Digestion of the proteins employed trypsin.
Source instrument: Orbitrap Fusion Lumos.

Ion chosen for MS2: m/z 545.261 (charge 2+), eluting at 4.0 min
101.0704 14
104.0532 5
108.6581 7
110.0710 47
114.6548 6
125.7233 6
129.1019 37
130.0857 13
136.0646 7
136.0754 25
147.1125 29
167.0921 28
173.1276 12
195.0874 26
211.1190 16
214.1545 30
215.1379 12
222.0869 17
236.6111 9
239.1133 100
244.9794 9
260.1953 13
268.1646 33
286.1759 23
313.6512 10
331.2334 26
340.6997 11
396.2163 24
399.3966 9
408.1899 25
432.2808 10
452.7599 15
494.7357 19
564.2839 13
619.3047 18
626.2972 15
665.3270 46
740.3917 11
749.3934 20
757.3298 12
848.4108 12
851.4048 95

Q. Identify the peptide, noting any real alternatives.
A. THWTGVC(cam)TK 99%

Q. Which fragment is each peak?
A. {"immonium H": 110.07, "y1-H2O": 129.10, "y1-NH3": 130.09, "y1": 147.11, "a2": 211.12, "b2": 239.11, "y3": 408.19, "y8^2": 494.74, "y5": 564.28, "y6": 665.33, "y7": 851.40}

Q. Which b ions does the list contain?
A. b2.

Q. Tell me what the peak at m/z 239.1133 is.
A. The ion observed at m/z 239.1133 is b2. It represents the first 2 residues (TH), charge 1+.

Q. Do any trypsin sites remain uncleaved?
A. No missed cleavages.